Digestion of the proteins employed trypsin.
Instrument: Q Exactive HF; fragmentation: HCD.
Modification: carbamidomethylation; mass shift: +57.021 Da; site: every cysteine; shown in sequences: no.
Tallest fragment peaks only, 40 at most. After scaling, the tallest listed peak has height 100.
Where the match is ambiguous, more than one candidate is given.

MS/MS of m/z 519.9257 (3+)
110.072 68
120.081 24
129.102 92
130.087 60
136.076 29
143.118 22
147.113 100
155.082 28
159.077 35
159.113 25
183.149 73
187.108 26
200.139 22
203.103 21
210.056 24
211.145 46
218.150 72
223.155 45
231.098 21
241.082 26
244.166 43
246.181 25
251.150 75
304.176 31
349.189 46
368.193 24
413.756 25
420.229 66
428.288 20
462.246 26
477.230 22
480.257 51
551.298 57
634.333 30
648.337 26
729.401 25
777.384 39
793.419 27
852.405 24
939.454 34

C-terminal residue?
K, that is, lysine.

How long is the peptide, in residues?
Its length is 15 residues.

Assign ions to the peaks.
147.113: y1 +K; 218.150: y2 +A; 349.189: y3 +M; 420.229: y4 +A; 648.337: y6 +EV; 777.384: y7 +E; 251.150: b2 +HL; 480.257: b5 +ASA; 551.298: b6 +A; 129.102: y1-18; 130.087: y1-17; 200.139: y2-18; 304.176: b3-18; 462.246: b5-18; 634.333: b7-18; 223.155: a2; 159.077: AS internal; 203.103: TE-28 internal; 231.098: TE internal; 110.072: Imm-H

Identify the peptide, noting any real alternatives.
HLASAATEEEVAMAK
Confidence: 0.99

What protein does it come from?
Cytochrome b-c1 complex subunit 1, mitochondrial (ucr-1, P98080, Caenorhabditis elegans), residues 369 to 383.

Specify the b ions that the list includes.
b2, b5 and b6.